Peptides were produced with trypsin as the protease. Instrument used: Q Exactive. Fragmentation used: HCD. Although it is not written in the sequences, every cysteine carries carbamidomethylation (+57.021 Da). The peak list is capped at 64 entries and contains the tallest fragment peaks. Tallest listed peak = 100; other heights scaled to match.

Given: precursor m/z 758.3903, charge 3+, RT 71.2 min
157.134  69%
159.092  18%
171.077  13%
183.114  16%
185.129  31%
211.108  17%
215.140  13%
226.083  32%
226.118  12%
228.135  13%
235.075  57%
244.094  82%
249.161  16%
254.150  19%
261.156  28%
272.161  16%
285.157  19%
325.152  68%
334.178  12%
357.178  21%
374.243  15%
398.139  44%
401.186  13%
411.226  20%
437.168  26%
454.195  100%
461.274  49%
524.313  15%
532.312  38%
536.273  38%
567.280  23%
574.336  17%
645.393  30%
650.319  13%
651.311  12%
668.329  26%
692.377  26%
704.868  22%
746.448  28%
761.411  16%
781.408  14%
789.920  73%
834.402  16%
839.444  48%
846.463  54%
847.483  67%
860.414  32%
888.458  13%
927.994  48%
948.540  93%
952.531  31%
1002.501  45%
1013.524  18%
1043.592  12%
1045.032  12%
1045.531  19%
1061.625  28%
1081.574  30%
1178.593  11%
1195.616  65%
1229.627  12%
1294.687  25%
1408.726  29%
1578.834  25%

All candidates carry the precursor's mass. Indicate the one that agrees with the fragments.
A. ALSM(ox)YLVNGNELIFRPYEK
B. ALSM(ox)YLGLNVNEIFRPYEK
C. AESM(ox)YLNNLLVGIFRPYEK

B
Matching b and y ions: 11 for A, 17 for B and 4 for C.

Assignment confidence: firm, 99%
Peak annotations: 789.920: y13²⁺, 157.134: a2, 1195.616: y9, 846.463: y14²⁺, 839.444: y6, 927.994: y15²⁺, 398.139: internal SM(ox)Y, 536.273: y4, 185.129: b2, 952.531: y7, 1081.574: y8, 1408.726: y11, 692.377: y5, 1578.834: y13, 1294.687: y10, 704.868: y11²⁺, 357.178: internal NEI, 1045.531: y17²⁺ 13C, 285.157: internal GLN, 254.150: b3-H2O, 211.108: y3-H2O²⁺, 761.411: y12²⁺, 272.161: b3, 781.408: y13-NH3²⁺, 401.186: b4-H2O, 1045.032: y17²⁺, 334.178: internal YLG, 1178.593: y9-NH3